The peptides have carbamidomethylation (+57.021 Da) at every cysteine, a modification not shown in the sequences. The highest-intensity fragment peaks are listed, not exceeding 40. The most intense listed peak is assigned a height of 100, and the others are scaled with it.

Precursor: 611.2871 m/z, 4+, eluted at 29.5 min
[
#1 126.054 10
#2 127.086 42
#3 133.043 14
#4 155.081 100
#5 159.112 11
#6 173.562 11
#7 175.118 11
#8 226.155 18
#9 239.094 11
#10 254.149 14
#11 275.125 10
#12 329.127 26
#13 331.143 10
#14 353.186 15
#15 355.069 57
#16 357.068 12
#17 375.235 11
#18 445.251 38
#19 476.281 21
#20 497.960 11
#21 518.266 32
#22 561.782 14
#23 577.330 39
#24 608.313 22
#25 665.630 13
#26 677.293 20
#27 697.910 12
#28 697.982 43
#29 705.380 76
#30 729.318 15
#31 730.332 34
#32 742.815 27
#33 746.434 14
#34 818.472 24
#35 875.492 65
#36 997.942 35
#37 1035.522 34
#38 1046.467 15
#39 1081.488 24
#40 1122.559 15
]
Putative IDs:
1) GPVPPPMHHHHHGMGMPYGGVGR | very likely
Calculated mass: 2441.1204 Da
Precursor mass error: -0.5 ppm
Explained intensity: 42%
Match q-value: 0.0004
Neutral mass: 2441.119 Da
Peak assignments: 127.09 -> a2, 155.08 -> b2, 175.12 -> y1, 226.16 -> a3, 254.15 -> b3, 275.13 -> HH internal, 353.19 -> y7 2+, 445.25 -> y5, 608.31 -> y6, 665.63 -> y18 3+, 697.98 -> y19 3+, 730.33 -> y20 3+, 997.94 -> y18 2+, 1046.47 -> y19 2+, 1081.49 -> y11

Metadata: The enzyme used for digestion was trypsin. The data come from Orbitrap Fusion.